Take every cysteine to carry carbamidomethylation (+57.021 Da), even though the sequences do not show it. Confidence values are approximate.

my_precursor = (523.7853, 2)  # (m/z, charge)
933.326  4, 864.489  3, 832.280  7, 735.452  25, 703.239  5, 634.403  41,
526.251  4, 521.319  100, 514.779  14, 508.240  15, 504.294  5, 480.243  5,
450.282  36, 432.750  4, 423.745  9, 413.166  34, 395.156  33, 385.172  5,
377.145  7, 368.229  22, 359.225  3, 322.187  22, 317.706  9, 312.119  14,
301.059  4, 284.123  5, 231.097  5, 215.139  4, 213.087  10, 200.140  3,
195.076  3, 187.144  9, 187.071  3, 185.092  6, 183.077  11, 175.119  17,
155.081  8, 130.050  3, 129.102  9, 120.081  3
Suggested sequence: (pyro)-QAETLAKFR
Posterior probability: 99%
Alternative assignments: none close
Calculated monoisotopic mass: 1045.5556 Da
Matched intensity: 90%
Backbone bonds with an ion: 7 of 8
Source protein: SEC14-like protein 3 (SEC14L3, Q9UDX4)
Position in protein: 12-20
Neutral mass: 1045.556 Da
Residues the ladder does not order: Q1-A2
Interpreted peaks:
ion	m/z
y4	521.319
y5	634.403
y3	450.282
b4	413.166
b4-H2O	395.156
y6	735.452
y6++	368.229
y2	322.187
y1	175.119
b5-H2O	508.240
prec-H2O++	514.779
b3	312.119
b2	183.077
int ET-H2O	213.087
int TL-CO	187.144
y7-H2O++	423.745
y5++	317.706
a2	155.081
a3	284.123
y4-NH3	504.294
int ET	231.097
a4	385.172
int TL	215.139
y7++	432.750
b5	526.251
int AK	200.140
y7	864.489
y6-H2O++	359.225
F immonium	120.081

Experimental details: Taxon: Homo sapiens. Digested with trypsin. Fragmentation | HCD.